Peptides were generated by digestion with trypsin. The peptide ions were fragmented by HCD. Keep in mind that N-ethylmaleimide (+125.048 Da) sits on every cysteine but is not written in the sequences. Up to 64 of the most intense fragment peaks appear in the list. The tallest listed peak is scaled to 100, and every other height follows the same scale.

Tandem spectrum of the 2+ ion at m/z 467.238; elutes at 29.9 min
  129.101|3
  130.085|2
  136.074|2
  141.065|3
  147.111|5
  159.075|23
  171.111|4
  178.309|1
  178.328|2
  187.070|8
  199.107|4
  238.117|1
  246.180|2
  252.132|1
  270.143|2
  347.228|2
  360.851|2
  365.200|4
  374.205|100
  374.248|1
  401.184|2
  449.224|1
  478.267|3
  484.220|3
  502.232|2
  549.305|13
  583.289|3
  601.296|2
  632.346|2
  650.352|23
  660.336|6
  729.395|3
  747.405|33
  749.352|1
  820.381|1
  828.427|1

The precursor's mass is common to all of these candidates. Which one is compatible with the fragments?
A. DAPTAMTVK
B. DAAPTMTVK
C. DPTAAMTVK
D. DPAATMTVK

Choice A (DAPTAMTVK). How many b and y ions match? 9 for A, 7 for B, 5 for C and 5 for D.

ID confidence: almost certain, 99%
Peaks accounted for: y1-18 129.10; y1-17 130.09; y1 147.11; a2 159.08; internal PT-28 171.11; b2 187.07; internal PT 199.11; y2 246.18; internal APT-18 252.13; internal APT 270.14; y3 347.23; y7-18^2 365.20; y7^2 374.21; internal PTAM 401.18; y4 478.27; internal PTAMT 502.23; y5 549.31; internal PTAMTV 601.30; y6-18 632.35; y6 650.35; y7-18 729.40; y7 747.41